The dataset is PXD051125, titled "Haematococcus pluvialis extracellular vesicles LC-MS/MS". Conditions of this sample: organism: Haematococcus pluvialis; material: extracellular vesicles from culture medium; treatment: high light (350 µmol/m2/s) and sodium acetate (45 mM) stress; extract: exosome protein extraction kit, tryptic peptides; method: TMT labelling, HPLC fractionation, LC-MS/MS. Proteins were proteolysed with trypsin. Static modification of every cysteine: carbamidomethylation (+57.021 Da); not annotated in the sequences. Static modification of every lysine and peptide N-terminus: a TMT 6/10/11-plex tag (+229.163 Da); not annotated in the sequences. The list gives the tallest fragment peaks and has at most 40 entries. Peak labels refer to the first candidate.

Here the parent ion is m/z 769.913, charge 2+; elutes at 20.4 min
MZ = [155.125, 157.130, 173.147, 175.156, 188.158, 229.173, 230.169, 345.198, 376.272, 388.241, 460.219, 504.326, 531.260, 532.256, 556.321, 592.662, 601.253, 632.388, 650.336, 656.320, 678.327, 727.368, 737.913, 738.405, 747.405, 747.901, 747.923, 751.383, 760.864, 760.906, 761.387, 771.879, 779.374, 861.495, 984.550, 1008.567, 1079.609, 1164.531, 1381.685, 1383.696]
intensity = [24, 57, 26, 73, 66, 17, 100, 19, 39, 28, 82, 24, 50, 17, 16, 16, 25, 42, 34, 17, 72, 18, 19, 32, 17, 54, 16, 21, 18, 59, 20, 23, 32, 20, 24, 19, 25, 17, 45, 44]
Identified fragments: intact tag 230.169; b2 460.219; b4 678.327; precursor-H2O(2+) 760.906; b3 531.260; y3 632.388; y1 376.272; a4 650.336; b5 779.374; y7 1079.609; y2 504.326; a5 751.383; precursor-NH3(2+) 761.387; y5 861.495; y6 1008.567; b1 345.198
Likeliest peptide: DDAFTQQQK
Confidence: firm
Alternative assignments: none close
Mods: only the fixed ones; Chemical formula: C61[13C]8H109N15[15N]2O22; Calculated mass: 1537.8142 Da; Cleavages seen: 8 of 8; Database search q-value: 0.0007; Neutral mass: 1537.811 Da